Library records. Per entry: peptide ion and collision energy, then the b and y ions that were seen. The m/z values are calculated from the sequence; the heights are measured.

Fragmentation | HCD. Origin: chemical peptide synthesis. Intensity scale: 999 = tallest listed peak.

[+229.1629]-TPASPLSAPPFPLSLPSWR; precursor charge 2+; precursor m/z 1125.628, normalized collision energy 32
	175.1190   90 = y(1)
	331.2179   999 = b(1)
	361.1983   10 = y(2)
	499.3078   190 = b(3)
	545.2831   300 = y(4)
	586.3398   579 = b(4)
	648.8586   250 = y(11)++
	658.3671   60 = y(5)
	683.3926   20 = b(5)
	745.3992   60 = y(6)
	796.4766   120 = b(6)
	832.9616   40 = y(15)++
	883.5087   260 = b(7)
	954.5458   579 = b(8)
	955.5359   300 = y(8)
	960.5225   130 = y(18)++
	1051.5985   30 = b(9)
	1102.6044   40 = y(9)
	1199.6571   90 = y(10)
	1295.7197   60 = b(11)
	1296.7100   739 = y(11)
	1367.7471   90 = y(12)
	1454.7791   80 = y(13)
	1567.8632   10 = y(14)
	1664.9159   120 = y(15)
	1920.0378   60 = y(18)

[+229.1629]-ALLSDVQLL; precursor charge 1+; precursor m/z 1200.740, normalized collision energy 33
	301.2073   200 = b(1)
	414.2914   400 = b(2)
	527.3754   320 = b(3)
	614.4075   180 = b(4)
	729.4344   999 = b(5)
	828.5028   390 = b(6)
	956.5614   529 = b(7)
	1069.6455   200 = b(8)

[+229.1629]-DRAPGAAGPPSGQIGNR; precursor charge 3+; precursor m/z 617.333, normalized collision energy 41
	175.1190   210 = y(1)
	251.1528   210 = b(2)++
	286.6713   30 = b(3)++
	289.1619   20 = y(2)
	345.1971   70 = b(1)
	346.1833   110 = y(3)
	363.7084   90 = b(5)++
	399.2270   160 = b(6)++
	414.7198   120 = y(8)++
	434.7455   170 = b(7)++
	459.2674   140 = y(4)
	463.2563   759 = b(8)++
	501.2982   80 = b(2)
	511.7827   230 = b(9)++
	560.3090   30 = b(10)++
	572.3354   30 = b(3)
	587.3260   40 = y(5)
	603.8251   110 = b(11)++
	632.3358   110 = b(12)++
	639.8311   10 = y(14)++
	644.3475   180 = y(6)
	696.3651   210 = b(13)++
	726.4096   60 = b(5)
	731.3795   330 = y(7)
	752.9071   10 = b(14)++
	753.4002   120 = y(16)++
	781.4178   90 = b(15)++
	797.4467   110 = b(6)
	828.4323   999 = y(8)
	838.4393   50 = b(16)++
	868.4838   90 = b(7)
	925.4850   490 = y(9)
	982.5065   160 = y(10)
	1053.5436   70 = y(11)
	1124.5807   20 = y(12)
	1181.6022   30 = y(13)
	1263.6643   20 = b(12)
	1278.6549   80 = y(14)
	1349.6920   30 = y(15)

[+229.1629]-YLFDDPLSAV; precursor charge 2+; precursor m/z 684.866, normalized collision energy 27
	118.0863   50 = y(1)
	189.1234   130 = y(2)
	276.1554   100 = y(3)
	393.2336   20 = b(1)
	486.2922   50 = y(5)
	506.3176   50 = b(2)
	653.3860   60 = b(3)
	768.4130   110 = b(4)
	883.4399   999 = b(5)
	980.4927   50 = b(6)
	1093.5768   240 = b(7)
	1180.6088   90 = b(8)
	1251.6459   20 = b(9)

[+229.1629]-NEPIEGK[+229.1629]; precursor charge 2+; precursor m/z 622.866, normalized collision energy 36
	344.2131   333 = b(1)
	376.2757   111 = y(1)
	433.2972   432 = y(2)
	473.2557   851 = b(2)
	562.3398   185 = y(3)
	570.3085   49 = b(3)
	675.4238   37 = y(4)
	683.3926   99 = b(4)
	772.4766   999 = y(5)
	812.4351   160 = b(5)
	901.5192   173 = y(6)

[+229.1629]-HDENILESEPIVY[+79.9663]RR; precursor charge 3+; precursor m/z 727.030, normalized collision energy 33
	175.1190   120 = y(1)
	331.2201   20 = y(2)
	337.1627   20 = y(4)++
	363.1744   420 = b(4)++
	367.2291   50 = b(1)
	419.7165   619 = b(5)++
	442.2311   999 = y(6)++
	476.2585   140 = b(6)++
	482.2561   110 = b(2)
	506.7524   30 = y(7)++
	540.7798   190 = b(7)++
	550.2684   190 = y(8)++
	574.2497   100 = y(3)
	584.2958   70 = b(8)++
	611.2986   50 = b(3)
	614.7897   50 = y(9)++
	648.8171   30 = b(9)++
	671.3318   70 = y(10)++
	673.3181   150 = y(4)
	697.3435   40 = b(10)++
	725.3416   330 = b(4)
	784.8953   30 = y(12)++
	786.4022   70 = y(5)
	838.4257   290 = b(5)
	849.4166   30 = y(13)++
	883.4550   589 = y(6)
	906.9301   30 = y(14)++
	951.5097   140 = b(6)
	1002.9851   70 = b(14)++
	1012.4976   130 = y(7)
	1080.5522   120 = b(7)
	1099.5295   80 = y(8)
	1167.5844   30 = b(8)
	1228.5721   50 = y(9)
	1296.6270   120 = b(9)
	1341.6562   30 = y(10)

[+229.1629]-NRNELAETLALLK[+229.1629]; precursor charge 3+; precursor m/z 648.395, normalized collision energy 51
	250.6608   120 = b(2)++
	307.6822   100 = b(3)++
	344.2131   160 = b(1)
	372.2035   919 = b(4)++
	376.2757   999 = y(1)
	428.7455   310 = b(5)++
	464.2641   320 = b(6)++
	489.3598   639 = y(2)
	500.3142   90 = b(2)
	528.7854   539 = b(7)++
	579.3093   140 = b(8)++
	602.4438   230 = y(3)
	614.3572   70 = b(3)
	673.4810   170 = y(4)
	743.3998   240 = b(4)
	856.4838   130 = b(5)
	927.5209   120 = b(6)
	1056.5636   160 = b(7)
	1157.6112   60 = b(8)

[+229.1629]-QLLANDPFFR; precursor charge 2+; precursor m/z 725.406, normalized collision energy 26
	175.1190   40 = y(1)
	358.2288   60 = b(1)
	471.3128   40 = b(2)
	566.3085   999 = y(4)
	584.3969   50 = b(3)
	655.4340   30 = b(4)
	769.4769   20 = b(5)
	866.4155   20 = y(7)
	884.5039   869 = b(6)
	979.4996   30 = y(8)
	1092.5836   40 = y(9)
	1128.6251   20 = b(8)
	1275.6935   20 = b(9)

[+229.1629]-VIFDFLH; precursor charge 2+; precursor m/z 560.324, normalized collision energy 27
	156.0768   999 = y(1)
	269.1608   110 = y(2)
	329.2386   40 = b(1)
	416.2292   100 = y(3)
	442.3227   30 = b(2)
	589.3911   20 = b(3)
	704.4180   250 = b(4)
	791.4086   10 = y(6)
	851.4865   300 = b(5)
	964.5705   500 = b(6)

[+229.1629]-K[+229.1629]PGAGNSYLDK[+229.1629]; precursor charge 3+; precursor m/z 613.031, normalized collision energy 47
	294.2177   140 = b(1)++
	342.7441   20 = b(2)++
	371.2548   120 = b(3)++
	376.2757   999 = y(1)
	406.7733   140 = b(4)++
	435.2841   170 = b(5)++
	491.3027   440 = y(2)
	492.3055   500 = b(6)++
	535.8216   170 = b(7)++
	587.4281   519 = b(1)
	604.3867   300 = y(3)
	617.3532   50 = b(8)++
	731.4088   10 = b(10)++
	741.5023   30 = b(3)
	767.4501   80 = y(4)
	812.5394   20 = b(4)
	854.4821   70 = y(5)
	869.5609   30 = b(5)
	983.6038   40 = b(6)
	1025.5465   30 = y(7)
	1070.6359   30 = b(7)
	1096.5836   30 = y(8)
	1153.6051   20 = y(9)
	1250.6578   70 = y(10)

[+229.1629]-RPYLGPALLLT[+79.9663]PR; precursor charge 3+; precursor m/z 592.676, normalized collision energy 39
	175.1190   310 = y(1)
	193.6393   30 = b(1)++
	272.1717   999 = y(2)
	323.6974   30 = b(3)++
	380.2394   30 = b(4)++
	386.2713   40 = b(1)
	408.7501   100 = b(5)++
	457.2765   100 = b(6)++
	492.7950   390 = b(7)++
	549.3371   589 = b(8)++
	605.8791   330 = b(9)++
	646.3874   10 = b(3)
	662.4211   60 = b(10)++
	759.4715   20 = b(4)
	816.4929   50 = b(5)
	984.5828   70 = b(7)
	1097.6669   80 = b(8)
	1210.7510   40 = b(9)

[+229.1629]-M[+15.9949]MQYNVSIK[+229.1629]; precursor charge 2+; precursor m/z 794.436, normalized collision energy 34
	376.2757   999 = y(1)
	377.2056   70 = b(1)
	489.3598   310 = y(2)
	508.2461   90 = b(2)
	576.3918   699 = y(3)
	636.3047   120 = b(3)
	675.4603   240 = y(4)
	789.5032   310 = y(5)
	799.3680   70 = b(4)
	913.4109   100 = b(5)
	952.5665   300 = y(6)
	1012.4794   80 = b(6)
	1080.6251   170 = y(7)
	1099.5114   50 = b(7)
	1211.6655   50 = y(8)

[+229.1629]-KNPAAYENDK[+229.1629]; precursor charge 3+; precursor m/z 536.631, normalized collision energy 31
	285.1841   370 = b(3)++
	320.7026   350 = b(4)++
	356.2212   170 = b(5)++
	376.2757   270 = y(1)
	437.7528   90 = b(6)++
	449.2294   30 = y(5)++
	472.3081   999 = b(2)
	491.3027   170 = y(2)
	605.3456   480 = y(3)
	640.3979   200 = b(4)
	711.4351   330 = b(5)
	734.3882   280 = y(4)
	874.4984   20 = b(6)
	897.4515   210 = y(5)
	968.4886   200 = y(6)